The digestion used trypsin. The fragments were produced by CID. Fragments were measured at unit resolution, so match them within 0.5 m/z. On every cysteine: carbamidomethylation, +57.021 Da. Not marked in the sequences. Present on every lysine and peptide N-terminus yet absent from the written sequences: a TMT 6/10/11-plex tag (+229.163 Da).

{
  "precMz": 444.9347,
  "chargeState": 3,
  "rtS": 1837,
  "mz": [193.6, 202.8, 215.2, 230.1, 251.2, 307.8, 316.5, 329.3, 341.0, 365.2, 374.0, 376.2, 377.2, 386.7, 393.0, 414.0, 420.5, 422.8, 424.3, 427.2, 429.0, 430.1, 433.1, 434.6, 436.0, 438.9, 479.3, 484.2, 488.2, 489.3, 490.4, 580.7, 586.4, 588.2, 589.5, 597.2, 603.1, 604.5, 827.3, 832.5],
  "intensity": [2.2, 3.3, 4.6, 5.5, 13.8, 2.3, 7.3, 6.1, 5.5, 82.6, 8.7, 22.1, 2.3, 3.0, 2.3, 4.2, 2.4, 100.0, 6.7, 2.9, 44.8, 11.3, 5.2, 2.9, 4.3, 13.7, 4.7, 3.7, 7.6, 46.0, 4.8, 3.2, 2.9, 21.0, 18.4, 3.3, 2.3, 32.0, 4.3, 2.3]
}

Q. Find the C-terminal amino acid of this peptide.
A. Lysine, K.

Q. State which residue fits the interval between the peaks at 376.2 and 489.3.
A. gap=113.1; residue=leucine or isoleucine (L/I); residue mass=113.1

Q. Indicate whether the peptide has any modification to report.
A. No modification to report.

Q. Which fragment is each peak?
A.
376.2,y1 +K
489.3,y2 +L
604.5,y3 +D
832.5,y5 +LD
251.2,b2++ +RD
307.8,b3++ +L
365.2,b4++ +D
422.8,b5++ +D
479.3,b6++ +L
484.2,b2-NH3
438.9,p-H2O+++
377.2,y1 13C
490.4,y2 13C

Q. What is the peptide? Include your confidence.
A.
1) RDLDDLK, 99%

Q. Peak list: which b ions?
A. b2, b3, b4, b5 and b6.